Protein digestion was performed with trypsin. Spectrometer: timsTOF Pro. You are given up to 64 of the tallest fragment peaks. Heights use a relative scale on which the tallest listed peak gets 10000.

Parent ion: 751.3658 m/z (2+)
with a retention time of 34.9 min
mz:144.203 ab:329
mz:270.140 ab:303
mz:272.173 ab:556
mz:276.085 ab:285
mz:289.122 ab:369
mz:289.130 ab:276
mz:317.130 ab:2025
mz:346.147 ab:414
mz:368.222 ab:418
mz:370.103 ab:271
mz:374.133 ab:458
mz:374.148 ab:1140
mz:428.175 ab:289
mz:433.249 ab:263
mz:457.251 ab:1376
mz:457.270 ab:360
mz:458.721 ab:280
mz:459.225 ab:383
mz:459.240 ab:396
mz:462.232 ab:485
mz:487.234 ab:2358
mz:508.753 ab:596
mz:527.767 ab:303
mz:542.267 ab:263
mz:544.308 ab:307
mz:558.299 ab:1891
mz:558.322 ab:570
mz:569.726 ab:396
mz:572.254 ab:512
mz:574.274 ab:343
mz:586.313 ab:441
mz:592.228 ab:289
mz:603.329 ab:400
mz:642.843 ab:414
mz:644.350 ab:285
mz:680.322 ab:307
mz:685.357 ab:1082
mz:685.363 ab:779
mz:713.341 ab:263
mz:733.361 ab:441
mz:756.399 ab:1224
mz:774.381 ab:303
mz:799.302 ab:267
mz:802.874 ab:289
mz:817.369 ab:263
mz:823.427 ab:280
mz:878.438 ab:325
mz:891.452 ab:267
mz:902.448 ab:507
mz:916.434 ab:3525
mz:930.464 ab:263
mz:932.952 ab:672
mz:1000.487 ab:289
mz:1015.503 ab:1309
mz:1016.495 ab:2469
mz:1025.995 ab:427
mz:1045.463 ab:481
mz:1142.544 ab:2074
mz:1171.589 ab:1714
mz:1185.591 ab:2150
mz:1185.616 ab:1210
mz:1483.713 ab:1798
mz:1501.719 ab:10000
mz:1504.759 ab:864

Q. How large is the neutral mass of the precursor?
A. Taking the proton mass 1.00728 off the m/z and then multiplying by 2 gives 1500.717 Da.

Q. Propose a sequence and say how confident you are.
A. C(cam)GVGLVC(cam)AIDGQPR, high, 99%

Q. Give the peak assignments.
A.
y8 916.434
b5 487.234
b3 317.130
y4 457.251
y9 1015.503
y7 756.399
y11 1185.616
b4 374.148
y6 685.363
y2 272.173
b10 1045.463
b6 586.313
y12++ 642.843
a5 459.240
y8++ 458.721
a3 289.130
b8 817.369
b9 930.464